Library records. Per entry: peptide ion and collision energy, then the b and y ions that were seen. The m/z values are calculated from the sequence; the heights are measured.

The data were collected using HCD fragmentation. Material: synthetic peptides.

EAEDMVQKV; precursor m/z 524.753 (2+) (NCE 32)
118.086 233 y1
201.087 219 b2
246.181 999 y2
374.240 438 y3
445.157 27 b4
473.308 479 y4
576.197 41 b5
604.349 315 y5
719.376 479 y6
848.418 315 y7
919.455 96 y8

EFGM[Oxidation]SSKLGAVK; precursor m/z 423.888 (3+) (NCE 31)
147.113 539 y1
159.113 10 y3^2+
244.166 70 y5^2+
246.181 180 y2
277.118 10 b2
308.213 60 y6^2+
317.218 60 y3
351.729 100 y7^2+
374.240 400 y4
395.245 529 y8^2+
468.763 170 y9^2+
487.324 340 y5
497.273 999 y10^2+
570.808 100 y11^2+
615.419 100 y6
702.451 120 y7
789.483 290 y8

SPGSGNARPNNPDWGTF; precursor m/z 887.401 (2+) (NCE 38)
166.086 549 y1
185.092 480 b2
242.114 410 b3
267.134 330 y2
324.155 30 y3
329.146 100 b4
386.167 50 b5
469.726 30 b10^2+
500.210 60 b6
526.747 70 b11^2+
571.247 90 b7
632.787 80 b13^2+
722.314 70 y6
727.348 360 b8
938.444 210 b10
1052.487 470 b11
1149.540 30 b12
1203.554 40 y10
1264.567 999 b13
1274.591 20 y11
1388.634 30 y12
1445.656 40 y13
1507.667 40 b15
1532.688 40 y14
1589.709 50 y15

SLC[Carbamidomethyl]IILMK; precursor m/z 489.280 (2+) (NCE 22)
147.113 50 y1
201.123 310 b2
278.153 50 y2
361.154 80 b3
389.222 270 y6^2+
391.237 70 y3
445.764 70 y7^2+
474.238 40 b4
504.321 90 y4
587.322 30 b5
617.405 190 y5
700.406 20 b6
777.436 999 y6
831.447 10 b7

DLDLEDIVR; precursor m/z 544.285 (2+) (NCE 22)
175.119 70 y1
229.118 569 b2
274.187 60 y2
344.145 500 b3
372.716 20 y6^2+
387.271 40 y3
430.230 50 y7^2+
457.229 110 b4
486.772 30 y8^2+
502.298 230 y4
586.272 60 b5
631.341 519 y5
701.299 30 b6
744.425 340 y6
814.383 20 b7
859.452 999 y7
913.451 20 b8